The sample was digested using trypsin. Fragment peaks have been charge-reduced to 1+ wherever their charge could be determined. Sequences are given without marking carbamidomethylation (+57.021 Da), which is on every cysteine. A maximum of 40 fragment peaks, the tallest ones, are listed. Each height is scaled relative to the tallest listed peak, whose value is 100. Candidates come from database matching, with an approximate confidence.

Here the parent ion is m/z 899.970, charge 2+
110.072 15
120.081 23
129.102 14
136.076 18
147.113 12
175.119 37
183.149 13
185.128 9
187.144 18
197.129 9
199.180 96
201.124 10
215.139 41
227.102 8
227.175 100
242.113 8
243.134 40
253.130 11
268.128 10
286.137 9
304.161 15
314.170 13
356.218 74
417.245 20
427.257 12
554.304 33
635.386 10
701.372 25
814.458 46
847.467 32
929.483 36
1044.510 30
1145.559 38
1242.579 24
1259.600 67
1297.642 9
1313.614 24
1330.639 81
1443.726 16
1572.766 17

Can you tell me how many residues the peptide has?
15 residues.

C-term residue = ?
Arginine (R)

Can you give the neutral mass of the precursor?
Evaluating 2 × (m/z − 1.00728) gives 1797.925 Da.

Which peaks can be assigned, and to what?
y1 +R 175.119
y2 +E 304.161
y3 +L 417.245
y4 +H 554.304
y5 +F 701.372
y6 +L 814.458
y7 +D 929.483
y8 +D 1044.510
y9 +T 1145.559
y10 +N 1259.600
y11 +A 1330.639
y12 +L 1443.726
y13 +E 1572.766
b2 +LL 227.175
b3 +E 356.218
y10-NH3 1242.579
y11-NH3 1313.614
a2 199.180
int(LA) 185.128
int(LE-CO) 215.139
int(LE) 243.134
int(ELA) 314.170
int(LELA) 427.257
immonium H 110.072
immonium F 120.081

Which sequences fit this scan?
LLELANTDDLFHLER
Posterior probability: 99%

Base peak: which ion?
m/z 227.175 is assigned as b2, that is, the first 2 residues (LL), charge 1+.

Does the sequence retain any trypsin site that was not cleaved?
It has none.